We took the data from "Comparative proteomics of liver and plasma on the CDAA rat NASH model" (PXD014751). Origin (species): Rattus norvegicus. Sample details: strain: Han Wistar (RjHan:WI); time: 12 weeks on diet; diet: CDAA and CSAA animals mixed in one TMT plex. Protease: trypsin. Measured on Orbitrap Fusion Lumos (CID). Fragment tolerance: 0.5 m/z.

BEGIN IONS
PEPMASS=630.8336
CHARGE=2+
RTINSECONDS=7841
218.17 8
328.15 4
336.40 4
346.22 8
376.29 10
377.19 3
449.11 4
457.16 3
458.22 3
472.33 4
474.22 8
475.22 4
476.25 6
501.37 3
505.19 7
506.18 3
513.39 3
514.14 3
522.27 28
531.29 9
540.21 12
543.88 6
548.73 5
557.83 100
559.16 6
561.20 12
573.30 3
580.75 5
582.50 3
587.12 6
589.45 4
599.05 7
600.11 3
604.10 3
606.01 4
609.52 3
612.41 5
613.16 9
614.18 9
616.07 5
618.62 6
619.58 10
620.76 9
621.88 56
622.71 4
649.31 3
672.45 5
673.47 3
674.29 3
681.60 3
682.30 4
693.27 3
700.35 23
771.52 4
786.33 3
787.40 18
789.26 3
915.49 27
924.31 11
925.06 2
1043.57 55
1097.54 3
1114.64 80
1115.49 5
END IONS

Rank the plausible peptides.
  (+229.16)-IEDLSQQAQ, probability 0.99

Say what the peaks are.
m/z 218.17: y2
m/z 328.15: y3-H2O
m/z 346.22: y3
m/z 457.16: y4-NH3
m/z 472.33: b2
m/z 474.22: y4
m/z 561.20: y5
m/z 621.88: precursor-H2O^2
m/z 682.30: b4-H2O
m/z 700.35: b4
m/z 787.40: b5
m/z 789.26: y7
m/z 915.49: b6
m/z 1043.57: b7
m/z 1097.54: b8-NH3
m/z 1114.64: b8
m/z 1115.49: b8 13C

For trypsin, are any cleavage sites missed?
There are none.

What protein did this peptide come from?
Nascent polypeptide associated complex subunit alpha (Naca, M0R9L0), residues 2076 to 2084; number of other genes with the same peptide: 1.

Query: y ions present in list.
y2, y3, y4, y5 and y7.

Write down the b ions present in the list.
b2, b4, b5, b6, b7 and b8.